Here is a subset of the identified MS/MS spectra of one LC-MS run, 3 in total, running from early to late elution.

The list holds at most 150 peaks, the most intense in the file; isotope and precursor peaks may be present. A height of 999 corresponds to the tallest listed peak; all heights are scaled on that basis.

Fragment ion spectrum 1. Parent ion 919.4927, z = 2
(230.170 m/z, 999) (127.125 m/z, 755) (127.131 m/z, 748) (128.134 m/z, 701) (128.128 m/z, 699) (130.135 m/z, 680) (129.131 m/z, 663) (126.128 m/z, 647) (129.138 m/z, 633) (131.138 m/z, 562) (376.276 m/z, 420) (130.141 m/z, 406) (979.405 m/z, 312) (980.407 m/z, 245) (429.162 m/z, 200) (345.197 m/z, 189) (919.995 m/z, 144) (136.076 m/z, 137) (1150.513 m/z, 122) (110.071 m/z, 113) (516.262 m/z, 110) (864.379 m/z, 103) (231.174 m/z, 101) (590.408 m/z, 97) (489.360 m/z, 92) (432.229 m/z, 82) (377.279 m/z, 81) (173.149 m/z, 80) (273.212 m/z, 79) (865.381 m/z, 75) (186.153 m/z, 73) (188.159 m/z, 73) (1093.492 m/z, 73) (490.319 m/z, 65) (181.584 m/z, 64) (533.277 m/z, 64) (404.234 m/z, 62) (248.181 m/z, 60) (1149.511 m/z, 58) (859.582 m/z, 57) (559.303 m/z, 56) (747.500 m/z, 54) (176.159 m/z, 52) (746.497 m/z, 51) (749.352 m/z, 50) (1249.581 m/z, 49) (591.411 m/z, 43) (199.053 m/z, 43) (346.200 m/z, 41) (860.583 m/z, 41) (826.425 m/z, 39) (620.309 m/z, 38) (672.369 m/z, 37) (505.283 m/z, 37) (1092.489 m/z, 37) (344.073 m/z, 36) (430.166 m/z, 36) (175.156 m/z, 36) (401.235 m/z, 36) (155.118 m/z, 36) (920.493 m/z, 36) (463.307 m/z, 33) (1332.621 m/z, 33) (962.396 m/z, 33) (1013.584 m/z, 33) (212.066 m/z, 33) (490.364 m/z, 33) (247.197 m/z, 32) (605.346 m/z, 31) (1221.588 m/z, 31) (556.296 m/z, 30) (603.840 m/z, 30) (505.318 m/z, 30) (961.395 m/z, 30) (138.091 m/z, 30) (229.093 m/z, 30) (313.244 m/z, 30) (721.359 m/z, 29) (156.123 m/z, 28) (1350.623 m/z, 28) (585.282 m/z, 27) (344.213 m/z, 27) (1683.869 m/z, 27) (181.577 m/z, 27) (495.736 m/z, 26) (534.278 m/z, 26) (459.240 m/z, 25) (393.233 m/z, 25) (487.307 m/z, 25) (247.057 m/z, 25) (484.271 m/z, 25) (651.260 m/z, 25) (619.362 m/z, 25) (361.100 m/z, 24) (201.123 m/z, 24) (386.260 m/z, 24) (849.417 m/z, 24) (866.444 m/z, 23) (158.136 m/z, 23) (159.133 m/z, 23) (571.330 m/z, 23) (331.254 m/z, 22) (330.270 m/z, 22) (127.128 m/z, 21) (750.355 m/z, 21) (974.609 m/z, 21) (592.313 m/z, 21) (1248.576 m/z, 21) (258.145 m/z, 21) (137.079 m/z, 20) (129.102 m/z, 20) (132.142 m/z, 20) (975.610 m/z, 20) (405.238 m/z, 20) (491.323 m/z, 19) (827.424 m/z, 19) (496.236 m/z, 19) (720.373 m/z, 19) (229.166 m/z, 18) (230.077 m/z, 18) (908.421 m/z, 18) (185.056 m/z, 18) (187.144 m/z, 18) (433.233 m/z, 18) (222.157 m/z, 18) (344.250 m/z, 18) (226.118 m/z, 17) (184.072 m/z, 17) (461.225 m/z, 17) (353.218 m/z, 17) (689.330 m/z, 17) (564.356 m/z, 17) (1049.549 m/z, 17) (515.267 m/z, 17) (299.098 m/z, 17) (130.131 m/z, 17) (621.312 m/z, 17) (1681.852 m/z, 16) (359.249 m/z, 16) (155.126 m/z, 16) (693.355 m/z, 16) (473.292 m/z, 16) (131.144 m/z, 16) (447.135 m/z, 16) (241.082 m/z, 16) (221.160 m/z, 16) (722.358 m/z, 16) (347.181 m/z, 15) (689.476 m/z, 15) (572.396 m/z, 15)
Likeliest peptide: (tmt)-DSTSEDDIGVTIK(tmt), very strong
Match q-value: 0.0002
Annotated peaks: 376.276 = y1 +K(tmt), 489.360 = y2 +I, 590.408 = y3 +T, 689.476 = y4 +V, 746.497 = y5 +G, 859.582 = y6 +I, 974.609 = y7 +D, 345.197 = b1 +(tmt)-D, 432.229 = b2 +S, 533.277 = b3 +T, 620.309 = b4 +S, 749.352 = b5 +E, 864.379 = b6 +D, 979.405 = b7 +D, 1092.489 = b8 +I, 1149.511 = b9 +G, 1248.576 = b10 +V, 359.249 = y1-17, 572.396 = y3-18, 515.267 = b3-18, 961.395 = b7-18, 404.234 = a2, 505.283 = a3, 592.313 = a4, 721.359 = a5, 258.145 = internal GVT, 447.135 = internal SEDD, 230.170 = tag ion, 126.128 = reporter, 127.125 = reporter, 127.128 = reporter, 127.131 = reporter, 128.128 = reporter, 128.134 = reporter, 129.131 = reporter, 129.138 = reporter, 130.131 = reporter, 130.135 = reporter, 130.141 = reporter, 131.138 = reporter, 131.144 = reporter, 132.142 = reporter isotope, 231.174 = tag ion isotope, 346.200 = b1 isotope, 377.279 = y1 isotope, 405.238 = a2 isotope, 433.233 = b2 isotope, 490.364 = y2 isotope, 534.278 = b3 isotope, 591.411 = y3 isotope, 621.312 = b4 isotope, 722.358 = a5 isotope, 750.355 = b5 isotope, 860.583 = y6 isotope, 865.381 = b6 isotope, 962.396 = b7-18 isotope, 975.610 = y7 isotope, 980.407 = b7 isotope

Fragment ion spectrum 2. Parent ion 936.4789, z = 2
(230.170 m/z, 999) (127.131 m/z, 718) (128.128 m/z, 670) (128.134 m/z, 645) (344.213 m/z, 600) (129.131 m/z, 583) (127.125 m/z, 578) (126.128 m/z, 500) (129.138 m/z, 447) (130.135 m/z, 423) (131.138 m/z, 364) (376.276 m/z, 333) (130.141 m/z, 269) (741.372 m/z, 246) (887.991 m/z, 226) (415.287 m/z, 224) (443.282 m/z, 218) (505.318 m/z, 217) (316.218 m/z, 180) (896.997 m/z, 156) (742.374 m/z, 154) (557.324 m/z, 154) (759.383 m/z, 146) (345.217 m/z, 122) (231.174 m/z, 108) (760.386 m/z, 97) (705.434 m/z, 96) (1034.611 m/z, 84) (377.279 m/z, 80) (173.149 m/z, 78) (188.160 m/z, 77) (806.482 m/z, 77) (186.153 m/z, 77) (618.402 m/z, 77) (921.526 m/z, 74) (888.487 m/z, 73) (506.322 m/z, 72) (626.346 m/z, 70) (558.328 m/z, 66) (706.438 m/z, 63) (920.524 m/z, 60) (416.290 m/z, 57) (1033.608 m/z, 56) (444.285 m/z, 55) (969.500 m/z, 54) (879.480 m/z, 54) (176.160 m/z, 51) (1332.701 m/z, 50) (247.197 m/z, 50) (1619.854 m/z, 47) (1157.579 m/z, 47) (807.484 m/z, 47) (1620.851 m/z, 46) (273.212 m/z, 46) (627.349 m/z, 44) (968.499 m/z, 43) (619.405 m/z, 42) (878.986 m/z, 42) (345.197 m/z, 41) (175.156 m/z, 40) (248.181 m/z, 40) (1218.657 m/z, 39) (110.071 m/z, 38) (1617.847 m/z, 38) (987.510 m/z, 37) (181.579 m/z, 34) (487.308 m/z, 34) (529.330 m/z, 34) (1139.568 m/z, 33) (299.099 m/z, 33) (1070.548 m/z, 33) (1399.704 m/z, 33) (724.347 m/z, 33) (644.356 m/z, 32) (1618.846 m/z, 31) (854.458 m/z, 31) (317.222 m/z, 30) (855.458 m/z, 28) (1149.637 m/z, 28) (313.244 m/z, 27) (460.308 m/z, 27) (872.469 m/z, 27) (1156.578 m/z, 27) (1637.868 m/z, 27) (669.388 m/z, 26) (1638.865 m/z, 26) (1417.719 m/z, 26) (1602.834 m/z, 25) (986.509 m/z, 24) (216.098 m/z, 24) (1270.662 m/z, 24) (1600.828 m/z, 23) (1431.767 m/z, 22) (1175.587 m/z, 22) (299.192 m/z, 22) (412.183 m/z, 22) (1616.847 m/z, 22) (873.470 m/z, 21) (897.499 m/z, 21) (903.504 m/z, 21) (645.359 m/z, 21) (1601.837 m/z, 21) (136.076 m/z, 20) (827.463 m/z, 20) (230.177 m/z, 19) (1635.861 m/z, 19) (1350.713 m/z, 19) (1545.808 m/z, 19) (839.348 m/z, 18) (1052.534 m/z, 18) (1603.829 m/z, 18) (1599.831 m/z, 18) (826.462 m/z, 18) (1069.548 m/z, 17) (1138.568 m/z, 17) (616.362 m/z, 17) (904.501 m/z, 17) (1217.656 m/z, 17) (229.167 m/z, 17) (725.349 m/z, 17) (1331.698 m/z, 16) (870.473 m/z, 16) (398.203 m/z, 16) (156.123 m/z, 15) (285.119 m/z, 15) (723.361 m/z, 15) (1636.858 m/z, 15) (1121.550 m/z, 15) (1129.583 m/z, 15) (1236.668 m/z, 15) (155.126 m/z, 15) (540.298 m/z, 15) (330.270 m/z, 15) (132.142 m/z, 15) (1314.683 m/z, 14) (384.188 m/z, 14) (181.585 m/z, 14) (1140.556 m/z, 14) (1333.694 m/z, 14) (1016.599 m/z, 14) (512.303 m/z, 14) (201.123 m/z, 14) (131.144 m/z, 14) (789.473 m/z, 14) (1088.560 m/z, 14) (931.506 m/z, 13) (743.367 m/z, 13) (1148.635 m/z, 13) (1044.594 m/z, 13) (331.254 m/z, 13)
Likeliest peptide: (tmt)-NVNS(ph)DINTSIEK(tmt), very strong
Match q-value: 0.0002
Annotated peaks: 376.276 = y1 +K(tmt), 505.318 = y2 +E, 618.402 = y3 +I, 705.434 = y4 +S, 806.482 = y5 +T, 920.524 = y6 +N, 1033.608 = y7 +I, 1148.635 = y8 +D, 344.213 = b1 +(tmt)-N, 443.282 = b2 +V, 557.324 = b3 +N, 839.348 = b5 +S(ph)D, 487.308 = y2-18, 903.504 = y6-17, 1217.656 = y9-98, 1331.698 = y10-98, 540.298 = b3-17, 626.346 = b4-98, 741.372 = b5-98, 854.458 = b6-98, 968.499 = b7-98, 1069.548 = b8-98, 1156.578 = b9-98, 316.218 = a1, 415.287 = a2, 529.330 = a3, 201.123 = internal SI, 216.098 = internal NT, 230.170 = tag ion, 126.128 = reporter, 127.125 = reporter, 127.131 = reporter, 128.128 = reporter, 128.134 = reporter, 129.131 = reporter, 129.138 = reporter, 130.135 = reporter, 130.141 = reporter, 131.138 = reporter, 131.144 = reporter, 132.142 = reporter isotope, 231.174 = tag ion isotope, 317.222 = a1 isotope, 345.217 = b1 isotope, 377.279 = y1 isotope, 416.290 = a2 isotope, 444.285 = b2 isotope, 506.322 = y2 isotope, 558.328 = b3 isotope, 619.405 = y3 isotope, 627.349 = b4-98 isotope, 706.438 = y4 isotope, 742.374 = b5-98 isotope, 807.484 = y5 isotope, 855.458 = b6-98 isotope, 904.501 = y6-17 isotope

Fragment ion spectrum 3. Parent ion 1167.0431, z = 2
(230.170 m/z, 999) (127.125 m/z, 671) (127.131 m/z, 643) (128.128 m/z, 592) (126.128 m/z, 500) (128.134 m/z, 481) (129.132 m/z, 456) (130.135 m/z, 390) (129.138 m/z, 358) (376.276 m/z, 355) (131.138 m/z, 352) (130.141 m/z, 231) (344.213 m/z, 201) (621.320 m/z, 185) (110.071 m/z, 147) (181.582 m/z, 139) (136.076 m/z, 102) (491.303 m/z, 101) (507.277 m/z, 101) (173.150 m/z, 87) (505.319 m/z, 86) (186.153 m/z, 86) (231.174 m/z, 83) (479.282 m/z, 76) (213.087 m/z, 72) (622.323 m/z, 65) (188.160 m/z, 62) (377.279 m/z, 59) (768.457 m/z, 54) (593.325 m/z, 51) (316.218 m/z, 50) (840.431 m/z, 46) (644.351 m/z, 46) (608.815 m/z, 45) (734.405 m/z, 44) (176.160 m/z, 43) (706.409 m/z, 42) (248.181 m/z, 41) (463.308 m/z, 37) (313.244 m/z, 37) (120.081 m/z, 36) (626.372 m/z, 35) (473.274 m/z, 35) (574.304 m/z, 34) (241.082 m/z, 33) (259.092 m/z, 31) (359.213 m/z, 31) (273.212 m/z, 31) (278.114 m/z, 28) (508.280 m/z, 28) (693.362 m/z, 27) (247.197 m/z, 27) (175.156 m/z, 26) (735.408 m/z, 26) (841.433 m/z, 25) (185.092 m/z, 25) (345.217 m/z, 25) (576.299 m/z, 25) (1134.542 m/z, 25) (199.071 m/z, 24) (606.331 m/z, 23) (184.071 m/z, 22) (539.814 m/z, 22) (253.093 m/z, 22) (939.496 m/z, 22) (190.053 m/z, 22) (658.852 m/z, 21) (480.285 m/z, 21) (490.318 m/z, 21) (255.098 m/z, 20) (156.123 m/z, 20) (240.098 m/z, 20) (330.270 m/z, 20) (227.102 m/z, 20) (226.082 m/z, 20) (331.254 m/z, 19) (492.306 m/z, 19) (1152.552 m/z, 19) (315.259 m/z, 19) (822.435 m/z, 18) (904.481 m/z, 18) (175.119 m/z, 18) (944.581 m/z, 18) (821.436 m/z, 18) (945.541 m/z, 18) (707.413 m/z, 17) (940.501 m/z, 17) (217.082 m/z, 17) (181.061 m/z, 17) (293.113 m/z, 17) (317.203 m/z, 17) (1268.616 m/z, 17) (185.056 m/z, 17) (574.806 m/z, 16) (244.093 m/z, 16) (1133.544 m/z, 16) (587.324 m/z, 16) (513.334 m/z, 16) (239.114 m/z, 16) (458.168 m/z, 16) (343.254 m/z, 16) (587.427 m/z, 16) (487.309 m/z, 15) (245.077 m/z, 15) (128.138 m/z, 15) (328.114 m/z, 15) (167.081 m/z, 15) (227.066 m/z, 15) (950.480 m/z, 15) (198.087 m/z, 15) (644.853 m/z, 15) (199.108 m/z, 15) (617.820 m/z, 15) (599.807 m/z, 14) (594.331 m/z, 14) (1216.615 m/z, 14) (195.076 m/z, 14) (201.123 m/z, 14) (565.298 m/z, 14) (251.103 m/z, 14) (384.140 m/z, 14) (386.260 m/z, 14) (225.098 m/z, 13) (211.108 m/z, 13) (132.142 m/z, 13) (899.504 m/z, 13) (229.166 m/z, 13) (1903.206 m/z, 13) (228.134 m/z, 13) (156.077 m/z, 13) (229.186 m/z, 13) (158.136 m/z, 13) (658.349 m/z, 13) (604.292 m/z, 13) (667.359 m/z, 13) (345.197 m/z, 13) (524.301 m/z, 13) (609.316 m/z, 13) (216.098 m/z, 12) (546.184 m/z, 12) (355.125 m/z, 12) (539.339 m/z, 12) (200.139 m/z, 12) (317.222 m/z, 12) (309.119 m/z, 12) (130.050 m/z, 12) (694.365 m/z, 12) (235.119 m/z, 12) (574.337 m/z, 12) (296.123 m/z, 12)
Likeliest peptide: (tmt)-NYNISES(ph)NYVFSDDK(tmt), strong; (tmt)-NYNISESNY(ph)VFSDDK(tmt), very weak
The site of the modification is ambiguous.
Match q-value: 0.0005
Annotated peaks (top candidate): 376.276 = y1 +K(tmt), 491.303 = y2 +D, 606.331 = y3 +D, 693.362 = y4 +S, 840.431 = y5 +F, 939.496 = y6 +V, 1216.615 = y8 +NY, 344.213 = b1 +(tmt)-N, 507.277 = b2 +Y, 621.320 = b3 +N, 734.405 = b4 +I, 821.436 = b5 +S, 950.480 = b6 +E, 599.807 = y8-18^2, 604.292 = b3-17, 1133.544 = b8-98, 316.218 = a1, 479.282 = a2, 593.325 = a3, 706.409 = a4, 120.081 = imm. F, 136.076 = imm. Y, 230.170 = tag ion, 126.128 = reporter, 127.125 = reporter, 127.131 = reporter, 128.128 = reporter, 128.134 = reporter, 128.138 = reporter, 129.132 = reporter, 129.138 = reporter, 130.135 = reporter, 130.141 = reporter, 131.138 = reporter, 132.142 = reporter isotope, 231.174 = tag ion isotope, 317.222 = a1 isotope, 345.217 = b1 isotope, 377.279 = y1 isotope, 480.285 = a2 isotope, 492.306 = y2 isotope, 508.280 = b2 isotope, 594.331 = a3 isotope, 622.323 = b3 isotope, 694.365 = y4 isotope, 707.413 = a4 isotope, 735.408 = b4 isotope, 822.435 = b5 isotope, 841.433 = y5 isotope, 940.501 = y6 isotope

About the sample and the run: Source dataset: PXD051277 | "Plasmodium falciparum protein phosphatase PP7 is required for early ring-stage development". The sample was prepared from Plasmodium falciparum 3D7. Recorded for this sample: strain: 3D7 DiCre PP7-HA:loxP; material: schizonts (saponin-lysed parasite pellet); medium: RPMI 1640 with Albumax II in human erythrocytes; extract: SMOAC phosphopeptide enrichment, basic reversed-phase fractionation; tmt channels: vehicle (DMSO) vs rapamycin-induced PP7 disruption, 5 each; fraction: fraction 4. The protease here was trypsin. The mass spectrometer used was Orbitrap Eclipse, with HCD as the fragmentation method.